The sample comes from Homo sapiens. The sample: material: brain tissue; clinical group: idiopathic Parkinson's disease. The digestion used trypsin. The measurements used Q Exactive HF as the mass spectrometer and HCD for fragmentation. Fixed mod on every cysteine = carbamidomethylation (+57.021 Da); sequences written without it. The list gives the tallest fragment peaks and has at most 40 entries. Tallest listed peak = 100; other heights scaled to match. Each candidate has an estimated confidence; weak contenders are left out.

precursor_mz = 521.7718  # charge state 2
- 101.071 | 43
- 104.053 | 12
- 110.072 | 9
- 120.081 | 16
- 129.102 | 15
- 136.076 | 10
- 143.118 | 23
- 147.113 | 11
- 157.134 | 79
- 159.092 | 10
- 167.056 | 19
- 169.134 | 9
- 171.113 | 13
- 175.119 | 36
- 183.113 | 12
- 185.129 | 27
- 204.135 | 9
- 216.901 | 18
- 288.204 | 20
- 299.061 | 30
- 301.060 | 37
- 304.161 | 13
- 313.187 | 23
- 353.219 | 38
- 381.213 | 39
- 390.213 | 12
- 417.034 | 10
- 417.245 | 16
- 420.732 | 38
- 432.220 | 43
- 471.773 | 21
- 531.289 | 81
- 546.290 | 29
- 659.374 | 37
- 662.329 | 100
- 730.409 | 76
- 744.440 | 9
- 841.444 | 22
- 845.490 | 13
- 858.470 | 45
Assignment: (pyro)-QVGLMVQER, almost certain, 99%
Calculated monoisotopic mass: 1041.5277 Da
Explained intensity: 37%
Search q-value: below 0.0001
Neutral mass: 1041.529 Da
Fragment matches:
101.07,immonium Q
104.05,immonium M
175.12,y(1)
183.11,a(2)
304.16,y(2)
353.22,a(4)
381.21,b(4)
432.22,y(3)
531.29,y(4)
662.33,y(5)
Looks chimeric with: ALQALEELR, charge 2, m/z 521.80; its peaks: b(2) 185.13, y(2) 288.20, b(3) 313.19, y(3) 417.25, y(4) 546.29, y(5) 659.37, y(6) 730.41, y(7) 858.47